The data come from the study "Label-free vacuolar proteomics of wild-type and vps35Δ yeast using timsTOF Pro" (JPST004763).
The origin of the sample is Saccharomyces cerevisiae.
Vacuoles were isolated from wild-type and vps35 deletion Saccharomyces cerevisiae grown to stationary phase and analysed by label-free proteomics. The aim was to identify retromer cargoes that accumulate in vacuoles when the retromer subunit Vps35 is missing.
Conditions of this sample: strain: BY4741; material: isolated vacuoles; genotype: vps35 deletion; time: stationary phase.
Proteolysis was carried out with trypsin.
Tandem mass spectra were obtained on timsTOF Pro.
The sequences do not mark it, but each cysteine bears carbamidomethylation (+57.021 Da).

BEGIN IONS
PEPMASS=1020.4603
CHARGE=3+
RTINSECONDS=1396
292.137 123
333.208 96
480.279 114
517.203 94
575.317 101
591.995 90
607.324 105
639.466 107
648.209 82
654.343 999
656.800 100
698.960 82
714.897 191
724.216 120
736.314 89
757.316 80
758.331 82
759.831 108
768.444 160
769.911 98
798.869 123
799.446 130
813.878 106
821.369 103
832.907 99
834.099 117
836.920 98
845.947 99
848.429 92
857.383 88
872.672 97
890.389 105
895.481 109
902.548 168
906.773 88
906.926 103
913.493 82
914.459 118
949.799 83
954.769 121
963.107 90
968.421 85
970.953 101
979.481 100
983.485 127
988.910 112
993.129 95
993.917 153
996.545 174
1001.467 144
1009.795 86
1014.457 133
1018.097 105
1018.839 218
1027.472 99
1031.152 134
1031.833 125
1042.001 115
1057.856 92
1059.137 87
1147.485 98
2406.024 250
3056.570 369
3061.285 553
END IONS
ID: FPATEETMYQLCDDFQSTQISSFVSK
Match confidence: 60%
Precursor neutral mass: 3058.359 Da
Matched peaks:
y3 333.208
y4 480.279
internal QLCD 517.203
y6 654.343
b7-H2O 758.331
y8 895.481
y9 996.545
p-H2O+++ 1014.457
b20 2406.024